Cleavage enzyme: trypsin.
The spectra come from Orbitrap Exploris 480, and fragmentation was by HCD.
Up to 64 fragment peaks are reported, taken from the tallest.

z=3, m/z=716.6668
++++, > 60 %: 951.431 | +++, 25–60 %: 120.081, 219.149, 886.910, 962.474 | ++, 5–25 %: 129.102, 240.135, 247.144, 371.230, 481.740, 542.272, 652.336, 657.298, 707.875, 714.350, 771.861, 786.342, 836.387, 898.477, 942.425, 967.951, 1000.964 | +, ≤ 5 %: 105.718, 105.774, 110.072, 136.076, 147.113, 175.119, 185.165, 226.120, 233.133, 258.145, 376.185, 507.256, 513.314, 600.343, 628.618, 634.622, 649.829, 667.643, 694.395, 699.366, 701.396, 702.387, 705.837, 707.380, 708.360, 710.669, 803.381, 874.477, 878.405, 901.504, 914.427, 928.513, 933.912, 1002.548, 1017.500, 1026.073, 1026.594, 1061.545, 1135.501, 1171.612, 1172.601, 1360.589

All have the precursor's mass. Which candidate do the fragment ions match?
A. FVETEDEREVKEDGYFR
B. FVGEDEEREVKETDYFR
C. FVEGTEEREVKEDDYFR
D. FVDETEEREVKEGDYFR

A; FVETEDEREVKEDGYFR. b and y ions matched in the spectrum: 15 for A, 4 for B, 6 for C and 11 for D.

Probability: 99%
Labelled peaks:
  120.081 Imm-F
  136.076 Imm-Y
  175.119 y(1)
  219.149 a(2)
  240.135 int KE-18
  247.144 b(2)
  258.145 int KE
  376.185 b(3)
  507.256 y(8)(2+)
  513.314 int REVK
  542.272 y(4)
  634.622 y(15)(3+)
  649.829 y(10)(2+)
  657.298 y(5)
  667.643 y(16)(3+)
  705.837 y(11)-17(2+)
  710.669 prec-18(3+)
  714.350 y(11)(2+)
  771.861 y(12)(2+)
  786.342 y(6)
  836.387 y(13)(2+)
  886.910 y(14)(2+)
  942.425 y(15)-18(2+)
  951.431 y(15)(2+)
  1000.964 y(16)(2+)
  1135.501 b(9)